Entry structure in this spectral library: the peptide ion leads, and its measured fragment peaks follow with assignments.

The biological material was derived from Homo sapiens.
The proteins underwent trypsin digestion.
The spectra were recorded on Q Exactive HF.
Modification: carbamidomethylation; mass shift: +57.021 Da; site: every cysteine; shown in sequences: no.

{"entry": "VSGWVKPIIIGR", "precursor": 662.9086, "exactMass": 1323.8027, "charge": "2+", "msms": [[143.118,5,"internal IG-CO"],[147.113,7],[155.081,13],[158.093,4,"y1-NH3+"],[159.092,37,"imm(W)"],[159.114,4,"a2+"],[169.097,3,"b2-H2O+"],[171.114,4,"internal IG"],[173.094,4],[173.128,8],[175.118,13,"y1+"],[183.150,5,"internal PI-CO"],[185.164,8],[187.086,2],[187.108,5,"b2+"],[187.143,2],[199.181,3,"internal II-CO"],[201.086,2],[201.123,7],[210.150,3],[211.144,6,"internal PI"],[213.162,8],[214.120,3],[215.139,3],[216.116,9],[226.120,9,"b3-H2O+"],[227.174,3,"internal II"],[228.137,2],[228.170,8,"internal VK"],[232.142,5,"y2+"],[242.151,4],[244.109,14,"internal GW"],[244.133,2,"b3+"],[258.159,3,"internal WV-CO"],[260.197,2],[268.164,4],[270.112,2],[271.139,2],[286.155,2,"internal WV"],[294.181,2],[301.154,2],[313.151,2],[324.228,6,"internal PII"],[331.140,23,"internal SGW"],[334.726,3,"y6++"],[336.230,2],[343.171,2],[345.221,3,"y3+"],[384.205,3],[394.748,2],[398.776,6,"y7++"],[402.218,26],[403.214,6],[412.201,2,"b4-H2O+"],[430.205,20,"b4+"],[437.312,2,"internal PIII"],[446.303,2],[451.324,3],[458.309,4,"y4+"],[498.220,2],[501.278,3,"a5+"],[522.360,5],[529.276,6,"b5+"],[541.844,2],[563.382,3],[569.851,5,"y10++"],[570.364,4],[571.389,3,"y5+"],[573.284,4],[580.408,7],[583.360,2],[613.374,13,"y11++"],[618.358,2],[651.414,3,"y6-NH3+"],[668.444,100,"y6+"],[675.401,5],[682.385,2],[718.316,5],[771.429,2],[788.472,4],[796.543,51,"y7+"],[797.534,15],[798.548,2],[810.426,3],[811.418,4],[859.528,5],[895.596,33,"y8+"],[924.558,3],[941.441,3],[942.470,7],[943.460,3],[950.498,3],[951.536,2],[1049.562,2],[1055.539,5],[1056.531,5],[1138.701,6,"y10+"],[1139.729,3],[1225.753,2,"y11+"],[1226.720,2]]}
Reliability: 99%

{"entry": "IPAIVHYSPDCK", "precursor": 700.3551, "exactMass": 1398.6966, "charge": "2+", "msms": [[141.066,8],[141.102,17,"internal PA-CO"],[147.112,40,"y1+"],[169.061,16],[169.097,62,"internal PA"],[175.118,7],[183.149,20,"a2+"],[185.164,14,"internal IV-CO"],[186.087,9],[198.087,14],[199.180,10],[201.122,8],[203.102,7],[209.091,9],[211.144,28,"b2+"],[213.087,9,"internal PD"],[213.161,6,"internal IV"],[215.138,8],[226.119,23],[230.113,8],[231.097,18],[237.135,18,"internal VH"],[242.150,13],[243.136,9],[244.132,12],[259.092,9],[261.154,30],[264.169,6,"b3-H2O+"],[282.180,100,"b3+"],[285.118,7],[289.135,12],[290.118,11,"y2-NH3+"],[295.103,10],[297.154,7],[301.132,14],[307.142,97,"y2+"],[312.130,7],[313.115,8],[315.165,8],[330.139,6],[332.190,33],[333.199,8],[350.217,7,"internal IVH"],[353.256,13],[360.137,12],[367.270,22,"a4+"],[372.176,6],[373.118,10,"internal PDC"],[381.247,22,"internal PAIV"],[388.163,8],[395.269,11,"b4+"],[400.199,9,"internal VHY"],[421.257,6],[422.168,9,"y3+"],[423.166,8],[431.260,16],[453.688,16,"y7++"],[466.342,6],[471.168,7],[473.227,7],[490.317,8],[494.327,6,"b5+"],[501.205,6,"y4-H2O+"],[503.222,7,"y8++"],[518.311,16],[519.226,50,"y4+"],[544.351,12],[587.296,8],[596.242,6],[600.240,13],[603.400,6],[606.259,47,"y5+"],[607.253,10],[614.247,12],[631.383,8,"b6+"],[643.808,37,"y11++"],[671.364,7],[673.385,8],[681.375,16],[682.364,8],[760.281,7],[761.295,6],[768.407,14],[769.314,42,"y6+"],[777.299,13],[802.436,7],[809.435,8],[876.375,8],[888.359,9,"y7-H2O+"],[903.469,9],[906.364,54,"y7+"],[907.394,22],[980.475,15],[981.492,8],[1005.454,33,"y8+"],[1093.561,6,"b10+"],[1118.516,12,"y9+"],[1189.588,16,"y10+"],[1190.553,7],[1286.609,9,"y11+"]]}
Reliability: 99%

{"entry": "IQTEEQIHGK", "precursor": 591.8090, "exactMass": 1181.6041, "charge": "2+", "msms": [[140.071,3],[147.112,6,"y1+"],[166.086,3],[181.060,4],[185.094,7],[186.125,7,"y2-H2O+"],[187.107,3,"y2-NH3+"],[195.088,16,"internal HG"],[197.130,4],[198.087,3],[203.102,3,"internal TE-CO"],[204.135,43,"y2+"],[208.098,14],[209.729,3],[212.102,4,"internal QT-H2O"],[213.087,3,"internal TE-H2O"],[213.100,5],[214.156,8,"a2+"],[225.123,31,"b2-NH3+"],[230.113,4,"internal QT"],[231.097,8,"internal TE"],[240.097,3,"internal EQ-H2O"],[241.082,4,"internal EE-H2O"],[242.150,54,"b2+"],[251.150,6,"internal IH"],[258.111,7,"internal EQ"],[259.092,3,"internal EE"],[282.145,3],[296.123,3],[305.170,2],[308.167,2],[323.138,2],[323.181,13,"y3-H2O+"],[324.119,4],[325.185,6,"b3-H2O+"],[326.177,4,"b3-NH3+"],[341.193,97,"y3+"],[342.129,4],[360.137,5],[369.143,5],[377.165,3],[387.147,4],[411.707,3,"y7-H2O++"],[430.233,7],[437.204,2],[454.282,18,"y4+"],[462.240,2,"y8-H2O++"],[470.187,5],[471.179,5],[471.245,3,"y8++"],[472.245,3,"b4+"],[485.287,3],[488.202,18,"internal QTEE"],[501.265,3],[508.251,3,"internal EQIH"],[511.613,2],[517.260,12],[517.753,15],[518.246,6],[526.266,25,"y9-H2O++"],[526.760,25,"y9-NH3++"],[527.254,10],[564.329,3],[565.319,6,"y5-NH3+"],[565.785,3],[573.283,4],[574.286,8],[581.217,4],[582.333,10,"y5+"],[583.268,3,"b5-H2O+"],[584.267,4,"b5-NH3+"],[598.247,4],[599.238,4],[601.289,10,"b5+"],[637.299,2],[693.369,9,"y6-H2O+"],[694.307,7],[710.343,7],[711.367,25,"y6+"],[720.325,3],[738.335,16],[739.351,5],[795.361,6],[804.391,3],[813.379,5],[822.417,6,"y7-H2O+"],[823.406,3,"y7-NH3+"],[840.428,23,"y7+"],[848.382,3],[849.385,5],[897.437,3],[906.421,2],[923.441,9,"y8-H2O+"],[941.472,100,"y8+"],[954.471,3],[1034.505,5],[1051.533,4,"y9-H2O+"],[1052.486,18,"y9-NH3+"],[1053.511,9],[1069.511,5,"y9+"]]}
Reliability: 99%

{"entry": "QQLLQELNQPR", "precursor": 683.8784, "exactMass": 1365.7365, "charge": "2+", "msms": [[146.093,18],[147.113,7],[158.093,7,"y1-NH3+"],[159.092,11],[170.059,5],[173.128,9],[175.118,34,"y1+"],[176.107,9],[183.112,6],[183.150,8],[187.143,5],[196.144,5],[197.130,9],[199.181,11,"internal LL-CO"],[201.123,12],[211.118,18],[211.141,5],[212.103,14],[214.156,6,"internal QL-CO"],[215.139,6],[219.150,18],[223.071,5],[224.140,5],[225.123,6],[226.120,5,"internal QP"],[227.174,7,"internal LL"],[228.133,6,"internal LN"],[229.120,4],[230.113,5],[239.090,4],[239.115,54,"b2-H2O+"],[240.097,56,"b2-NH3+"],[242.152,15,"internal QL"],[243.108,5,"internal NQ"],[245.077,6],[255.145,22,"y2-NH3+"],[257.125,37,"b2+"],[258.106,6],[263.104,6],[272.173,48,"y2+"],[276.173,6],[284.139,4],[290.145,9],[293.112,5],[325.186,29],[329.182,5],[340.162,5,"internal NQP"],[341.018,5],[343.199,4],[352.198,28,"b3-H2O+"],[353.183,71,"b3-NH3+"],[355.072,9],[355.237,6],[359.024,17],[370.211,18,"b3+"],[371.199,8],[400.234,14,"y3+"],[401.181,7],[429.087,5],[433.732,5,"y7-H2O++"],[437.293,5],[438.276,6],[453.244,5,"internal LNQP"],[465.285,11,"b4-H2O+"],[466.267,12,"b4-NH3+"],[497.255,8,"y4-NH3+"],[514.273,26,"y4+"],[593.347,7,"b5-H2O+"],[605.267,5],[627.353,45,"y5+"],[630.329,5],[666.360,17],[666.482,5],[666.851,10],[674.873,45,"parent-H2O++"],[675.384,32],[702.329,13],[712.423,5],[713.445,7],[722.384,5,"b6-H2O+"],[723.365,9,"b6-NH3+"],[738.401,6,"y6-H2O+"],[747.310,4],[748.298,5],[756.408,69,"y6+"],[765.325,5],[788.448,4],[866.437,7,"y7-H2O+"],[867.429,28,"y7-NH3+"],[884.454,100,"y7+"],[885.472,44],[886.459,6],[980.537,6],[997.536,67,"y8+"],[998.553,37],[1110.610,62,"y9+"],[1111.645,37],[1112.634,8],[1280.737,7],[1281.721,6]]}
Reliability: 99%

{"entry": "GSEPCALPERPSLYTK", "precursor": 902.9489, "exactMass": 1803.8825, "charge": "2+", "msms": [[145.060,4,"b2+"],[147.112,15,"y1+"],[159.091,3],[175.120,5],[183.149,2],[199.072,3],[226.119,5],[227.105,6,"internal EP"],[228.099,2],[230.094,12,"internal PC-CO"],[230.150,5,"y2-H2O+"],[232.073,2,"internal CA"],[238.120,7],[244.165,2],[248.161,21,"y2+"],[256.092,9,"b3-H2O+"],[258.091,26,"internal PC"],[259.091,3],[265.117,2,"internal YT"],[274.105,2,"b3+"],[275.116,6],[283.139,2],[301.130,2],[329.130,37,"internal PCA"],[345.158,2,"internal CAL"],[346.158,4],[349.149,4],[369.121,8],[373.256,6],[383.202,4,"internal PER"],[386.151,2],[411.222,8,"y3+"],[414.220,7],[415.216,2],[440.161,5],[442.210,14,"internal PCAL"],[545.804,2,"y9++"],[561.290,3],[574.227,2,"a6+"],[584.207,5,"b6-H2O+"],[602.224,5,"b6+"],[629.327,2],[642.824,3],[680.359,2],[687.307,2],[697.293,4,"b7-H2O+"],[708.397,6,"y6+"],[709.390,2],[715.310,5,"b7+"],[717.881,4,"y12++"],[757.388,3,"y13-H2O++"],[766.393,35,"y13++"],[787.474,6],[821.915,3,"y14-H2O++"],[824.395,2],[843.447,4],[844.417,2],[864.502,7,"y7+"],[865.488,3],[879.445,2],[885.466,3],[894.443,2,"parent-NH3++"],[900.474,3],[916.491,2],[926.459,2],[944.488,4],[962.498,11],[993.563,3],[1042.521,4],[1072.565,7,"y9-H2O+"],[1073.580,10,"y9-NH3+"],[1074.560,4],[1075.589,3],[1090.580,100,"y9+"],[1093.560,2],[1097.490,2,"b10+"],[1121.564,3],[1146.612,2],[1179.561,3],[1186.637,2,"y10-NH3+"],[1203.672,21,"y10+"],[1204.659,11],[1205.699,4],[1256.629,3],[1257.683,3,"y11-NH3+"],[1274.710,18,"y11+"],[1275.735,10],[1284.642,5],[1285.620,3],[1366.658,4],[1394.679,3,"b13+"],[1403.708,2],[1434.764,9,"y12+"],[1435.750,6],[1529.761,4],[1530.744,3],[1531.758,14],[1533.802,4],[1557.765,4,"b14+"],[1558.738,2]]}
Reliability: 99%

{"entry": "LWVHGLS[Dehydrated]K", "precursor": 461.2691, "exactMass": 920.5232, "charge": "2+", "msms": [[141.102,24],[143.118,31],[147.113,32,"y1+"],[157.133,11],[159.092,100,"imm(W)"],[166.060,16],[170.059,21],[171.113,16],[173.128,31],[175.118,27],[185.129,7],[186.127,10],[187.088,15],[195.087,55],[197.165,13],[198.125,19,"y2-H2O+"],[201.122,31],[209.140,11],[210.150,14],[215.115,7],[216.134,52,"y2+"],[220.110,9],[227.174,8],[237.134,38],[240.132,8,"internal GLS[Dehydrated]"],[241.134,23],[244.095,8],[258.163,40],[260.196,9],[272.172,14,"a2+"],[284.000,12],[284.999,13],[286.154,8],[290.161,20],[294.153,19,"internal VHG"],[300.168,19,"b2+"],[302.006,21],[303.012,26],[304.696,22],[308.173,41,"internal HGL"],[309.688,42],[318.696,24],[322.149,15],[331.081,7],[333.179,13],[341.018,19],[345.228,24],[359.026,44],[359.076,7],[361.211,7],[368.230,10,"y4-H2O+"],[377.190,31,"internal HGLS[Dehydrated]"],[381.735,9],[387.204,7],[389.224,9],[389.735,11],[395.201,27],[396.215,13,"y7-NH3++"],[397.736,29],[402.728,8],[404.722,7,"y7++"],[405.203,8],[407.242,14,"internal VHGL"],[411.733,13],[412.227,23],[423.211,36,"internal WVH"],[425.267,7],[429.086,10],[434.226,13],[438.758,8],[443.752,15],[447.274,19],[452.756,18,"parent-NH3++"],[471.321,10],[476.258,10],[480.233,21,"internal WVHG"],[481.314,26],[494.268,10],[499.322,29],[505.263,19],[523.300,43,"y5+"],[565.323,18,"a5+"],[569.471,9],[593.315,47,"b5+"],[618.376,49],[619.364,15],[622.370,16,"y6+"],[635.386,10],[636.384,14],[662.344,12],[663.333,9],[678.402,7],[680.341,24],[685.397,10],[689.381,8],[706.398,10,"b6+"],[717.428,16],[735.457,9],[784.469,11],[808.446,19,"y7+"]]}
Reliability: 90%